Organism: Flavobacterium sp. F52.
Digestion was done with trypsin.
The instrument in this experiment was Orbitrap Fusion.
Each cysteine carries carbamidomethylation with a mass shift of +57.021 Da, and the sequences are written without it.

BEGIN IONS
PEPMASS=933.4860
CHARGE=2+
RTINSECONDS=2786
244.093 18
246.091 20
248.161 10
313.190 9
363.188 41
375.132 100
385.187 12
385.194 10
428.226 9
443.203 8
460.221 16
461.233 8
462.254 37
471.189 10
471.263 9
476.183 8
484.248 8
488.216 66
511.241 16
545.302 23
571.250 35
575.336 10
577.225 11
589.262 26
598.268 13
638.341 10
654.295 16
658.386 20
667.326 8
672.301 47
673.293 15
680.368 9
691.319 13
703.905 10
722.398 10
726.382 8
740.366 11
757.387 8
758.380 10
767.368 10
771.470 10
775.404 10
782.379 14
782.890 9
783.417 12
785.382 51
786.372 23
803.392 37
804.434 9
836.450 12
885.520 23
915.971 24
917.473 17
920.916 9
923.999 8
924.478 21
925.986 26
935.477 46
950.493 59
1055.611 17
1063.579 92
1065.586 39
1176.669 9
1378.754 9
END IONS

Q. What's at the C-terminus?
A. K, lysine.

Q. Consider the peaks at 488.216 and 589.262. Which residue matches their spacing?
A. The gap equals 101.046 and corresponds to threonine (T), which has a residue mass of 101.048.

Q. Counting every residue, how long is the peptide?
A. 16 amino acid residues.

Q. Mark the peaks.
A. 244.093 [internal-NE], 246.091 [b2], 248.161 [y2], 363.188 [y3], 375.132 [b3], 460.221 [a4], 462.254 [y4], 471.189 [b4-NH3], 488.216 [b4], 571.250 [b5-H2O], 575.336 [y5], 589.262 [b5], 672.301 [b6-H2O], 673.293 [b6-NH3], 722.398 [y6], 775.404 [a7], 785.382 [b7-H2O], 786.372 [b7-NH3], 803.392 [b7], 836.450 [y7], 924.478 [precursor-H2O++], 950.493 [y8], 1063.579 [y9], 1176.669 [y10], 1378.754 [y12]

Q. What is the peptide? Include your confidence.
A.
  MNEITTILNNFLVDTK (confident, 99%)